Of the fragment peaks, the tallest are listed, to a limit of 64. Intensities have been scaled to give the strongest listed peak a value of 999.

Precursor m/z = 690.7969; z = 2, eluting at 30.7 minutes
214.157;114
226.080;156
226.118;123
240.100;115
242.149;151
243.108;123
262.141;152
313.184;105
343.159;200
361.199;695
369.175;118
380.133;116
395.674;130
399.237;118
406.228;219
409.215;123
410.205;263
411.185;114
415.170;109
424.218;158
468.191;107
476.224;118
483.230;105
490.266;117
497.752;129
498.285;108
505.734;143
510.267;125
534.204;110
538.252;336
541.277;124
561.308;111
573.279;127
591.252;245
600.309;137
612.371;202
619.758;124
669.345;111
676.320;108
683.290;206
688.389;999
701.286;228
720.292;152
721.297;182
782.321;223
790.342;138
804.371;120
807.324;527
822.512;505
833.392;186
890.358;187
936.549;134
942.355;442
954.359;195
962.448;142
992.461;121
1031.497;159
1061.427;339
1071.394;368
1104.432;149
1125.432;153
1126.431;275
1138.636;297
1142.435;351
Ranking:
1. AALGNM[+15.9949]SEDDWR [0.99]
Mods: oxidation on M6 | Calculated monoisotopic mass: 1379.5776 Da | Precursor mass error: +1.2 ppm | Backbone bonds with an ion: 9 of 11 | Source protein: Succinate dehydrogenase [ubiquinone] flavoprotein subunit 1, mitochondrial (SDH1-1, O82663) | Position in protein: 97-108
Annotated peaks: 242.149 [int. ALG], 313.184 [b4], 361.199 [y2], 409.215 [b5-H2O], 410.205 [b5-NH3], 476.224 [y3], 510.267 [b6-CH4SO], 591.252 [y4], 619.758 [y10++], 720.292 [y5], 790.342 [b8], 807.324 [y6], 890.358 [y7-CH4SO], 954.359 [y7], 1061.427 [y9-CH4SO], 1125.432 [y9]

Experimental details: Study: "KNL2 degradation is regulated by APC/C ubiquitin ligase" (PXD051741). Material from Arabidopsis thaliana was analysed. The study asks how the kinetochore protein KNL2 is degraded in Arabidopsis and tests the role of the APC/C ubiquitin ligase. Tagged KNL2 was affinity-purified from Arabidopsis suspension cells, and the co-purified proteins were identified by gel-based LC-MS/MS to find interaction partners, including ubiquitin-pathway proteins. Sample details: extract: IgG bead affinity purification, in-gel tryptic digest. The digest was prepared with trypsin. Acquisition was done on maXis.